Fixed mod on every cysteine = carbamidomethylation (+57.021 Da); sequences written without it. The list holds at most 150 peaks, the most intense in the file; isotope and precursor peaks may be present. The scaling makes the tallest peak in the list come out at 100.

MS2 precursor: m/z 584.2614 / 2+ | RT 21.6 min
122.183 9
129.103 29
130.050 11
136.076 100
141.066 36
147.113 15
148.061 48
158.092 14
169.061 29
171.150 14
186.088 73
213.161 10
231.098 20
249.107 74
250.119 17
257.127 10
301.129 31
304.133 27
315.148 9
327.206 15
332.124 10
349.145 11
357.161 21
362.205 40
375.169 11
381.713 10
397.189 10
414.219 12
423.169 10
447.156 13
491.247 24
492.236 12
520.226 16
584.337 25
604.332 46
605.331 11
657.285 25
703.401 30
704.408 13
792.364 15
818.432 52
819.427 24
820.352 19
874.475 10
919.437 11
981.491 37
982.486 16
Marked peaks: {"130.050": "y1-H2O", "136.076": "imm. Y", "148.061": "y1", "231.098": "y2-H2O", "249.107": "y2", "301.129": "b2", "357.161": "internal PVC", "423.169": "internal VCY", "520.226": "internal PVCY", "657.285": "b5", "820.352": "b6"}
Proposed peptides: {"YHPVCYVTE": "99%"}
Mods: only the fixed ones; Formula: C53H74N12O16S; Error: +1.4 ppm; Backbone bonds with an ion: 5 of 8; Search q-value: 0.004; Precursor neutral mass: 1166.508 Da; Order not fixed by the main ion series: Y1-H2, P3-C5

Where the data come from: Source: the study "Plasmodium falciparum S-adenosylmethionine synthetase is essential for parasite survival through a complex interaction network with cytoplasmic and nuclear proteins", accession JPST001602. Digest: trypsin. The fragments were produced by HCD.